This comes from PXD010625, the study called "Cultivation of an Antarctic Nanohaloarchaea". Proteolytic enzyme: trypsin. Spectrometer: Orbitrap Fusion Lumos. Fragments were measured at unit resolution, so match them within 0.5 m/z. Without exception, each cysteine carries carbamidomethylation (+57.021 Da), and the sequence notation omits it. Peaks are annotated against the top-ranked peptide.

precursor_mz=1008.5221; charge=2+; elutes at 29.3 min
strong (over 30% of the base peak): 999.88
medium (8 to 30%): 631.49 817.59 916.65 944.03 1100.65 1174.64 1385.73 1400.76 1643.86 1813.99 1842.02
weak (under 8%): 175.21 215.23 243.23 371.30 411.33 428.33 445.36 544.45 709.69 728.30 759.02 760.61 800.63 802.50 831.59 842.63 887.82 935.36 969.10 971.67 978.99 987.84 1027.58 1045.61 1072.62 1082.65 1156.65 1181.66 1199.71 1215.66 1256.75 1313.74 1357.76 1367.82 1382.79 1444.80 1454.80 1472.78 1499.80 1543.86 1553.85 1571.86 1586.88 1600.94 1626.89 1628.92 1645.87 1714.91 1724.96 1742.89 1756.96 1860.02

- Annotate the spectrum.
  * 175.21 = y1
* 215.23 = a2
* 243.23 = b2
* 371.30 = y3-NH3
* 428.33 = y4-NH3
* 445.36 = y4
* 544.45 = y5
* 631.49 = y6
* 709.69 = y13²⁺
* 817.59 = y8
* 842.63 = b8
* 887.82 = y17²⁺
* 916.65 = y9
* 944.03 = y18²⁺
* 971.67 = b9
* 999.88 = p-H2O²⁺
* 1027.58 = y10-H2O
* 1045.61 = y10
* 1072.62 = a10
* 1082.65 = b10-H2O
* 1100.65 = b10
* 1156.65 = y11-H2O
* 1174.64 = y11
* 1181.66 = b11-H2O
* 1199.71 = b11
* 1256.75 = b12
* 1313.74 = y12-NH3
* 1357.76 = a13
* 1367.82 = b13-H2O
* 1385.73 = b13
* 1400.76 = y13-NH3
* 1454.80 = b14-H2O
* 1472.78 = b14
* 1499.80 = y14-NH3
* 1543.86 = a15
* 1553.85 = b15-H2O
* 1571.86 = b15
* 1586.88 = y15-NH3
* 1600.94 = a16
* 1628.92 = b16
* 1643.86 = y16-NH3
* 1724.96 = b17-H2O
* 1742.89 = b17
* 1756.96 = y17-NH3
* 1813.99 = a18
* 1842.02 = b18

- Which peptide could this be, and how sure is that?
  ELIGSVSREEVGESVGNVR [99%]

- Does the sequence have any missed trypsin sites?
  missed=1; after R8.

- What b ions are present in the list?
  b2, b8, b9, b10, b11, b12, b13, b14, b15, b16, b17 and b18.

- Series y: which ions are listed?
  y1, y4, y5, y6, y8, y9, y10, y11, y13, y17 and y18.